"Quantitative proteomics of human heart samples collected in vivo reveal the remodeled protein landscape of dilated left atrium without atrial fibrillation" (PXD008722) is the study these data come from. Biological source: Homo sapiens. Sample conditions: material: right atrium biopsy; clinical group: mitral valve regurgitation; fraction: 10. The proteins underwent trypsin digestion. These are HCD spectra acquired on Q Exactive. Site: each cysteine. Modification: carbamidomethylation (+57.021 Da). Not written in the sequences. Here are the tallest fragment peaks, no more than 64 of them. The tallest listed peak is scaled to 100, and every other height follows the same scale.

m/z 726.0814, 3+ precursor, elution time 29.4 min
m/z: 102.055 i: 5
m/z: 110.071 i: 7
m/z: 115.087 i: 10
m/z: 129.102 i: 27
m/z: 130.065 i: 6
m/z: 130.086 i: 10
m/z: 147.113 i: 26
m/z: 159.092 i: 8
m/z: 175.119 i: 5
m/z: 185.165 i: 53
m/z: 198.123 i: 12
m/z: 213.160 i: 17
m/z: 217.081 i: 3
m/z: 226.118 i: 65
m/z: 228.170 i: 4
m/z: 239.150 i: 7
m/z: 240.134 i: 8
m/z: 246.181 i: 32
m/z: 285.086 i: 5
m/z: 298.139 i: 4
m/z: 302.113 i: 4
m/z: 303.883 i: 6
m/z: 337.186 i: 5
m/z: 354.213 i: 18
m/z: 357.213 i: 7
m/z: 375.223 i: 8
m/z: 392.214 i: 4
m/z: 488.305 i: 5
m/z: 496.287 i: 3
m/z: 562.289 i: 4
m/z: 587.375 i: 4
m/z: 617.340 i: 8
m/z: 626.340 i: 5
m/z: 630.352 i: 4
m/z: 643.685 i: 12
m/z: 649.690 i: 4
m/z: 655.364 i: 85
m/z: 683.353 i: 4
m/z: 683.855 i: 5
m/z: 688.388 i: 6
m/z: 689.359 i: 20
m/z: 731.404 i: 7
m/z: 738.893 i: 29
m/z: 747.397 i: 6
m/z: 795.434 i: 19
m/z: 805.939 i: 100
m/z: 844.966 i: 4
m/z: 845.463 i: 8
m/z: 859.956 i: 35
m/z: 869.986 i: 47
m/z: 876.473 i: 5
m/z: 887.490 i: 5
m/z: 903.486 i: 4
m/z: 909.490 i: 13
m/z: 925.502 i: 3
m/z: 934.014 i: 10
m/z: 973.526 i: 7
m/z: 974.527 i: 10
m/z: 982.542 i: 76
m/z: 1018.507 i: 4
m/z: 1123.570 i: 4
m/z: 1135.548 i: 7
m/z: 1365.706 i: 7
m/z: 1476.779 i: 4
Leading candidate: IVPQKPSRTPVQEEVIEVK (prob. 99%)
Modifications: none
Monoisotopic mass: 2175.2263 Da
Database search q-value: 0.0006
Protein: Titin (TTN, Q8WZ42)
Taxon: Homo sapiens
Neutral mass: 2175.222 Da
Identified fragments: immonium E 102.055 | y1-H2O 129.102 | y1-NH3 130.086 | y1 147.113 | a2 185.165 | internal-PQ-CO 198.123 | b2 213.160 | internal-PQ 226.118 | y2-H2O 228.170 | y2 246.181 | internal-PQK 354.213 | y3-H2O 357.213 | y3 375.223 | y4 488.305 | y5 587.375 | y17³⁺ 655.364 | y18³⁺ 688.388 | b14²⁺ 795.434 | y14²⁺ 805.939 | b15²⁺ 844.966 | y7 845.463 | y15²⁺ 869.986 | y16-NH3²⁺ 925.502 | y16²⁺ 934.014 | y8 973.526 | y17²⁺ 982.542